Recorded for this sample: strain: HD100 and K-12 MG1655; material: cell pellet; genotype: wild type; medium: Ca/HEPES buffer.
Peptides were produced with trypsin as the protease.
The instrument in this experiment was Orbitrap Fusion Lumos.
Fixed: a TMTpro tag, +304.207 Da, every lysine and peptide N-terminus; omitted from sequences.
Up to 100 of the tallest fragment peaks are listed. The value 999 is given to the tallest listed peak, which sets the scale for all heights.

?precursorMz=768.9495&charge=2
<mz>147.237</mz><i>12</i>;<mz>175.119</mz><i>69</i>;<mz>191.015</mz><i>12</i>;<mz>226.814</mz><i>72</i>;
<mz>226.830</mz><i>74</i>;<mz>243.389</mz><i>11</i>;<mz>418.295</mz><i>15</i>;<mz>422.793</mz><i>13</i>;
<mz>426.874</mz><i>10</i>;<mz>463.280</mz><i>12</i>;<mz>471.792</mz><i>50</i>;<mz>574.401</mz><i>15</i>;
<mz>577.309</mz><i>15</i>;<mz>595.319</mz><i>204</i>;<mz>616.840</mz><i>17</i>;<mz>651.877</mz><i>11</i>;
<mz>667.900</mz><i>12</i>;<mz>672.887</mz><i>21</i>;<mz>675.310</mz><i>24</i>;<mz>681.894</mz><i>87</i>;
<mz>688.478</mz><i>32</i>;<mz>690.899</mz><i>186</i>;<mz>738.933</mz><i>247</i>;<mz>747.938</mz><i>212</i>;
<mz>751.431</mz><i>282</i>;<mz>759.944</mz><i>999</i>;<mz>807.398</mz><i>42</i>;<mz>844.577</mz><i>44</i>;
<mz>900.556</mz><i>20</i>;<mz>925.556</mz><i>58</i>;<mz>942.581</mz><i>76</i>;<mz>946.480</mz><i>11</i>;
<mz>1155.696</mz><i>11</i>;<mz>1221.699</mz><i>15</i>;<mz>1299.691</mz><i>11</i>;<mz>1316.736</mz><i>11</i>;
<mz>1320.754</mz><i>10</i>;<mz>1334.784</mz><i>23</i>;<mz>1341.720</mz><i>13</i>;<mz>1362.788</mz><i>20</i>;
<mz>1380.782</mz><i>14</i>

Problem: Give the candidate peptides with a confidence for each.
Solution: {"LRRPDGSYIR": "98%"}

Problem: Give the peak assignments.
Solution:
y1: 175.119
b1: 418.295
b5-NH3(2+): 463.280
b5(2+): 471.792
b2: 574.401
y5-H2O: 577.309
y5: 595.319
b8-NH3(2+): 616.840
b9-H2O(2+): 672.887
b9(2+): 681.894
precursor-H2O(2+): 759.944
y7: 807.398
b5-NH3: 925.556
b5: 942.581
y8-NH3: 946.480
a9: 1334.784
b9: 1362.788

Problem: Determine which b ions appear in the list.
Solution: b1, b2, b5 and b9.